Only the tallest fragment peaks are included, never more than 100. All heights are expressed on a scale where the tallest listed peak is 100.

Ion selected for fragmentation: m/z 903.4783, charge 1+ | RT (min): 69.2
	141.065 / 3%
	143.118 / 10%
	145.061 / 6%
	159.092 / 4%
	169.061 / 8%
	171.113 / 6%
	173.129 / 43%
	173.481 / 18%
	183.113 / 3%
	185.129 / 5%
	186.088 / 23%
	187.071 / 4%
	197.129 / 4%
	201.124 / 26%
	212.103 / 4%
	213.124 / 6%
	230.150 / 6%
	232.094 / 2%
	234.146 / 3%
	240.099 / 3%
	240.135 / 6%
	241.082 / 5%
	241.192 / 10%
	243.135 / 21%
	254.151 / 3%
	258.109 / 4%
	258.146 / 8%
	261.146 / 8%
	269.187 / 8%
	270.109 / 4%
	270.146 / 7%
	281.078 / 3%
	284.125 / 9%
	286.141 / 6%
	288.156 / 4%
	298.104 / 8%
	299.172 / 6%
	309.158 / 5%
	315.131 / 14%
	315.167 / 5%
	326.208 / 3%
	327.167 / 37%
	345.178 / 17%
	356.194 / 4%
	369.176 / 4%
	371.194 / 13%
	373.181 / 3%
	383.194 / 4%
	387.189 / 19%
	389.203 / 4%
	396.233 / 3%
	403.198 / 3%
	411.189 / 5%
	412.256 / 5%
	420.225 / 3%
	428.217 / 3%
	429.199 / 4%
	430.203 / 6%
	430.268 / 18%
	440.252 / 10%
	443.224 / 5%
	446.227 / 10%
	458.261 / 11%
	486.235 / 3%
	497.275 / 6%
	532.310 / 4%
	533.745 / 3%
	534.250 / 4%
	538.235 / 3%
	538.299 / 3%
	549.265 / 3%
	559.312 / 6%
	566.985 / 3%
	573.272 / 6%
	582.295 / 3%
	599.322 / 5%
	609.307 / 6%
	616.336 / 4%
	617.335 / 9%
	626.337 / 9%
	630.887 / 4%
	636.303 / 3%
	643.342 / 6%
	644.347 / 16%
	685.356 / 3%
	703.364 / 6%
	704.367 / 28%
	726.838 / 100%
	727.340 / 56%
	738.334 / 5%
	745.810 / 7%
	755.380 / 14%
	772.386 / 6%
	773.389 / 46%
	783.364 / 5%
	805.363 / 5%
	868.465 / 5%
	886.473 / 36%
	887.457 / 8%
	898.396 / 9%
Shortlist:
- SLSGIGQEL, near certain, 99%
Formula: C38H66N10O15
Calculated mass: 902.4709 Da
Precursor mass error: +0.1 ppm
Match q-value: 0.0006
Precursor neutral mass: 902.471 Da
Fragment annotation: 173.13 a2 | 201.12 b2 | 240.14 internal-LSG-H2O | 243.14 y2-H2O | 258.15 internal-LSG | 261.15 y2 | 288.16 b3 | 299.17 internal-IGQ | 315.13 internal-GQE | 315.17 internal-SGIG | 327.17 b4-H2O | 345.18 b4 | 356.19 internal-GIGQ | 371.19 y3-H2O | 389.20 y3 | 428.22 y4-H2O | 429.20 y4-NH3 | 430.27 a5 | 440.25 b5-H2O | 446.23 y4 | 458.26 b5 | 497.28 b6-H2O | 559.31 y5 | 616.34 y6 | 643.34 b7 | 685.36 y7-H2O | 703.36 y7 | 772.39 b8

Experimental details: Taxon: Homo sapiens. Sample details: run type: fraction series; strain: SK-N-MC expressing HLA-A*02:01; material: cells; health: Ewing sarcoma; treatment: untreated; extract: HLA class I peptides (bb7.2 immunoprecipitation); fraction: 10. Data were acquired on peptides that had not been treated with a protease. Analysis was carried out on Orbitrap Fusion.